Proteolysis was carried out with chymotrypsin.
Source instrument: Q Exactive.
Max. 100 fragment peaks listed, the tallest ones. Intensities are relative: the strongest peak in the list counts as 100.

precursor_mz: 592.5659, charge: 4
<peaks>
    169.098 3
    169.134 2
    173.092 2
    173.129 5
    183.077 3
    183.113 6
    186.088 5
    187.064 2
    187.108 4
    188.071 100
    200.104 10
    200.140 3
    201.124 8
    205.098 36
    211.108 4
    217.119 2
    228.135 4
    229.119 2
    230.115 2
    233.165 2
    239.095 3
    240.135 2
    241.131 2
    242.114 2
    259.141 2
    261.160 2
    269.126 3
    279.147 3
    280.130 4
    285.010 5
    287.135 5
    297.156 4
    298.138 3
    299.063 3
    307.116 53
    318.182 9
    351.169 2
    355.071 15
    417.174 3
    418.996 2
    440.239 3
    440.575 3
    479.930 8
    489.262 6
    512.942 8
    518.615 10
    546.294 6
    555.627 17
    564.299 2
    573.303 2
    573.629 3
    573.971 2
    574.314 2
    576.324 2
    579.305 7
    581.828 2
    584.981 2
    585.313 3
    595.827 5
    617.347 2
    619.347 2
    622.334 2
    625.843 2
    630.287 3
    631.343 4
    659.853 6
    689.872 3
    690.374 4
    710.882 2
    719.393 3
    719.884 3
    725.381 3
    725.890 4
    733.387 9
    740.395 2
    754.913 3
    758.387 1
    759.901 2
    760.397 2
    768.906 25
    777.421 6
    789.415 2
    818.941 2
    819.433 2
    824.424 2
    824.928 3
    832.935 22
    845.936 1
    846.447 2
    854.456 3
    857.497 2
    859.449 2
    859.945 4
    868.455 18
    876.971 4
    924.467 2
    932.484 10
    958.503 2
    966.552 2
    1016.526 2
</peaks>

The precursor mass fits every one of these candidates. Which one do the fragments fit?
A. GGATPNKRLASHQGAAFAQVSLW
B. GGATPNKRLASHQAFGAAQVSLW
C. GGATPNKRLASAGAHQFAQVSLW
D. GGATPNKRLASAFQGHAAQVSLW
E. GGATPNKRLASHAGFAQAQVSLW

E, peptide GGATPNKRLASHAGFAQAQVSLW.

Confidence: very high
Ion assignments: 186.088 -> b(3), 205.098 -> y(1), 230.115 -> internal GAT, 259.141 -> a(4), 269.126 -> b(4)-H2O, 287.135 -> b(4), 318.182 -> y(2), 440.239 -> b(14)+++, 440.575 -> b(14)+++ iso1, 489.262 -> b(15)+++, 512.942 -> b(16)+++, 546.294 -> y(20)++++, 555.627 -> b(17)+++, 579.305 -> b(18)+++, 595.827 -> b(12)++, 622.334 -> b(13)-H2O++, 631.343 -> b(13)++, 659.853 -> b(14)++, 733.387 -> b(15)++, 759.901 -> b(16)-H2O++, 760.397 -> b(16)-NH3++, 768.906 -> b(16)++, 824.424 -> b(17)-NH3++, 824.928 -> b(17)-NH3++ iso1, 832.935 -> b(17)++, 859.449 -> b(18)-H2O++, 859.945 -> b(18)-NH3++, 868.455 -> b(18)++, 932.484 -> b(19)++, 966.552 -> b(10), 1016.526 -> b(21)-H2O++